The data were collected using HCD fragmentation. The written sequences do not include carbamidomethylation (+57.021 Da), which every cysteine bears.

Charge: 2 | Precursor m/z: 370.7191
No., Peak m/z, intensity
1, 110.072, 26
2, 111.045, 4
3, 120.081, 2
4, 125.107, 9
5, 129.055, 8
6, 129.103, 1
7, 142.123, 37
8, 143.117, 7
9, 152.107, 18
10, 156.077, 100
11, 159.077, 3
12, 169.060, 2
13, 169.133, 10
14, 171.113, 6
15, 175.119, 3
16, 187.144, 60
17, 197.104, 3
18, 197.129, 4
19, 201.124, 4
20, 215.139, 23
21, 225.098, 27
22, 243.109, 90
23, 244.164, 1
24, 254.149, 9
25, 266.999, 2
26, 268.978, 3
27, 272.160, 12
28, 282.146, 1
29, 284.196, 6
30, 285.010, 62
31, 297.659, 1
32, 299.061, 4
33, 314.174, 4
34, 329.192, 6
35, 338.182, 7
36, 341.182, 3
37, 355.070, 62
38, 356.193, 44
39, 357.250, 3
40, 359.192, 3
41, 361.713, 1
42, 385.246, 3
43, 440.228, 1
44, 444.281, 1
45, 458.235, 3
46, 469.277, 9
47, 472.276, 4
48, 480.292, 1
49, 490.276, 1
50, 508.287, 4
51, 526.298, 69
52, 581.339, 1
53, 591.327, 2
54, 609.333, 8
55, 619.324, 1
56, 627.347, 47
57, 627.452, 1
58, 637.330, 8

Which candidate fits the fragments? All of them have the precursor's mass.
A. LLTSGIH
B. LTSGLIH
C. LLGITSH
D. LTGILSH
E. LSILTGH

The answer is D. b and y ions matched: 4 for A, 7 for B, 5 for C, 10 for D and 4 for E.

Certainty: very high, 99%
Fragment annotation: 110.072 [imm(H)], 143.117 [internal GI-CO], 156.077 [y1], 159.077 [internal TG], 171.113 [internal GI], 187.144 [a2], 197.129 [b2-H2O], 201.124 [internal LS], 215.139 [b2], 225.098 [y2-H2O], 243.109 [y2], 244.164 [a3], 254.149 [b3-H2O], 272.160 [b3], 284.196 [internal GIL], 314.174 [y6²⁺], 338.182 [y3-H2O], 356.193 [y3], 357.250 [a4], 361.713 [precursor-H2O²⁺], 385.246 [b4], 469.277 [y4], 508.287 [y5-H2O], 526.298 [y5], 609.333 [y6-H2O], 627.347 [y6]